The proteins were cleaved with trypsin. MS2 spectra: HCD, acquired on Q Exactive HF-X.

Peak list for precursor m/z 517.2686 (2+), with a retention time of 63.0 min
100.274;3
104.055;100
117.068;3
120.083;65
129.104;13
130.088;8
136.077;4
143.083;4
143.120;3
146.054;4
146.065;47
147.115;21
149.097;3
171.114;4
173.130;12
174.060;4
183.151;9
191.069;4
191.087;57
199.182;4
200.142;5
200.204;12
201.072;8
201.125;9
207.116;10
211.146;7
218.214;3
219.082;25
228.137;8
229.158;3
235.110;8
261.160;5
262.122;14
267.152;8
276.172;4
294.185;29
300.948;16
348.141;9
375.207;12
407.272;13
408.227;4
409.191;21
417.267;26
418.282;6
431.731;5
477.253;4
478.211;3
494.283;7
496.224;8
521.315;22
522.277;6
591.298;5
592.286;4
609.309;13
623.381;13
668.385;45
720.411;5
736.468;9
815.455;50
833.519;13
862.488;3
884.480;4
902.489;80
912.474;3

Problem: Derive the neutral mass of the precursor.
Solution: Computed: 1032.523 Da. Method: (m/z − 1.00728) × 2.

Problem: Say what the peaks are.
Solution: 147.115 y1 | 294.185 y2 | 407.272 y3 | 521.315 y4 | 261.160 y4++ | 668.385 y5 | 815.455 y6 | 408.227 y6++ | 902.489 y7 | 219.082 b2 | 129.104 y1-H2O | 130.088 y1-NH3 | 276.172 y2-H2O | 884.480 y7-H2O | 201.072 b2-H2O | 348.141 b3-H2O | 191.087 a2 | 200.142 int NL-CO | 207.116 int SF-CO | 228.137 int NL | 235.110 int SF | 262.122 int FN | 375.207 int FNL | 409.191 int FFN | 496.224 int SFFN | 522.277 int FFNL | 104.055 immonium M | 120.083 immonium F

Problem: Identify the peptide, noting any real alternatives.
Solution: MSFFNLFK (high, 99%)

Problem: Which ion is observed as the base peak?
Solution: The peak at m/z 104.055 belongs to immonium M, i.e. the immonium ion of methionine.